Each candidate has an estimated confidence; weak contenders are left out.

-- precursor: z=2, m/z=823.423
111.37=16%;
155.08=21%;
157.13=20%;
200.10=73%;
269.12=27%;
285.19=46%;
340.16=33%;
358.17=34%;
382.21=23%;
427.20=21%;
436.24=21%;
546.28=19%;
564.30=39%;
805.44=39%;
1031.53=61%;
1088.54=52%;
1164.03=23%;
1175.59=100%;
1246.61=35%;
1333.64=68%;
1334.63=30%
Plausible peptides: {"AGAISASGPELQGAGHSK(+8)": "near certain"}
Mods: a heavy SILAC label on K18
Elemental formula: C62[13C]6H112N20[15N]2O25
Bonds covered: 9 of 17
Taxon: Homo sapiens
Observed mass: 1644.831 Da
Assignments: y12 = 1175.59, b3 = 200.10, y14 = 1333.64, y10 = 1031.53, y11 = 1088.54, y6 = 564.30, y8 = 805.44, y13 = 1246.61, b5-H2O = 382.21, y4 = 436.24, int(GP) = 155.08, y6-H2O = 546.28

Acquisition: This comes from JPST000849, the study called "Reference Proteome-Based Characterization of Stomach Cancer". The analysed material came from Homo sapiens. Sample conditions: strain: MKN-74; material: cells; health: stomach cancer; fraction: fraction 7. Protease used: trypsin. Spectra were recorded on Q Exactive using HCD fragmentation.